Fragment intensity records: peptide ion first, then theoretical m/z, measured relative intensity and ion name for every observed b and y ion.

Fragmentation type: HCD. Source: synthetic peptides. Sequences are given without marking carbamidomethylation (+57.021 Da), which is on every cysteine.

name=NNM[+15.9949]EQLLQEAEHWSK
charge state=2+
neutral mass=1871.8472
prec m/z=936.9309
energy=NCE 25
| Peak m/z | Intensity | assignment |
| :--- | :--- | :--- |
| 147.113 | 7 | y1 |
| 229.093 | 24 | b2 |
| 376.129 | 20 | b3 |
| 420.224 | 53 | y3 |
| 505.171 | 29 | b4 |
| 557.283 | 45 | y4 |
| 633.230 | 39 | b5 |
| 686.326 | 26 | y5 |
| 746.314 | 43 | b6 |
| 757.363 | 38 | y6 |
| 820.362 | 10 | b13^2 |
| 822.888 | 75 | y13^2 |
| 859.398 | 33 | b7 |
| 863.878 | 8 | b14^2 |
| 879.909 | 34 | y14^2 |
| 886.405 | 44 | y7 |
| 1014.464 | 97 | y8 |
| 1127.548 | 100 | y9 |
| 1187.536 | 7 | b10 |
| 1240.632 | 75 | y10 |
| 1316.579 | 10 | b11 |
| 1368.691 | 39 | y11 |
| 1453.638 | 27 | b12 |
| 1497.733 | 36 | y12 |
| 1639.717 | 22 | b13 |
$$$$

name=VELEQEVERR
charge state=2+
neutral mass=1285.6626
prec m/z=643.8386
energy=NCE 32
| Peak m/z | Intensity | assignment |
| :--- | :--- | :--- |
| 175.119 | 50 | y1 |
| 229.118 | 59 | b2 |
| 331.220 | 48 | y2 |
| 342.202 | 17 | b3 |
| 408.720 | 42 | y6^2 |
| 460.263 | 3 | y3 |
| 471.245 | 7 | b4 |
| 473.241 | 6 | y7^2 |
| 529.783 | 100 | y8^2 |
| 559.331 | 10 | y4 |
| 594.304 | 21 | y9^2 |
| 599.304 | 9 | b5 |
| 688.374 | 5 | y5 |
| 728.346 | 10 | b6 |
| 816.432 | 6 | y6 |
| 827.415 | 3 | b7 |
| 945.475 | 5 | y7 |
| 956.457 | 5 | b8 |
| 1058.559 | 4 | y8 |
| 1112.558 | 15 | b9 |
$$$$

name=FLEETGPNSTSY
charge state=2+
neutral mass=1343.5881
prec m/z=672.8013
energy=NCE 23
| Peak m/z | Intensity | assignment |
| :--- | :--- | :--- |
| 182.081 | 79 | y1 |
| 261.160 | 39 | b2 |
| 269.113 | 100 | y2 |
| 370.161 | 13 | y3 |
| 390.202 | 23 | b3 |
| 457.193 | 13 | y4 |
| 519.245 | 28 | b4 |
| 620.293 | 23 | b5 |
| 668.289 | 24 | y6 |
| 677.314 | 10 | b6 |
| 725.310 | 43 | y7 |
| 774.367 | 11 | b7 |
| 826.358 | 32 | y8 |
| 888.410 | 16 | b8 |
| 955.400 | 11 | y9 |
| 975.442 | 17 | b9 |
| 1076.490 | 31 | b10 |
| 1084.443 | 8 | y10 |
| 1163.521 | 23 | b11 |
$$$$

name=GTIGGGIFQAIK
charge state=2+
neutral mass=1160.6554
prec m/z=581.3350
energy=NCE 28
| Peak m/z | Intensity | assignment |
| :--- | :--- | :--- |
| 147.113 | 7 | y1 |
| 159.076 | 6 | b2 |
| 260.197 | 3 | y2 |
| 272.160 | 1 | b3 |
| 329.182 | 5 | b4 |
| 331.234 | 6 | y3 |
| 360.226 | 1 | y6^2 |
| 386.203 | 1 | b5 |
| 388.737 | 1 | y7^2 |
| 417.248 | 1 | y8^2 |
| 443.225 | 1 | b6 |
| 445.758 | 1 | y9^2 |
| 459.293 | 4 | y4 |
| 502.300 | 14 | y10^2 |
| 552.824 | 1 | y11^2 |
| 556.309 | 1 | b7 |
| 606.361 | 17 | y5 |
| 703.377 | 1 | b8 |
| 719.445 | 4 | y6 |
| 776.466 | 11 | y7 |
| 831.436 | 1 | b9 |
| 833.488 | 31 | y8 |
| 890.509 | 100 | y9 |
| 902.473 | 1 | b10 |
| 1003.594 | 10 | y10 |
| 1015.557 | 1 | b11 |
$$$$

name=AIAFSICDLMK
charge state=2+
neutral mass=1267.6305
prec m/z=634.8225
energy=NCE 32
| Peak m/z | Intensity | assignment |
| :--- | :--- | :--- |
| 147.113 | 13 | y1 |
| 185.128 | 100 | b2 |
| 256.166 | 53 | b3 |
| 278.153 | 10 | y2 |
| 391.237 | 12 | y3 |
| 403.234 | 2 | b4 |
| 490.266 | 4 | b5 |
| 506.264 | 12 | y4 |
| 507.243 | 5 | y8^2 |
| 666.295 | 38 | y5 |
| 779.379 | 31 | y6 |
| 866.411 | 99 | y7 |
| 1013.479 | 59 | y8 |
| 1084.517 | 98 | y9 |
$$$$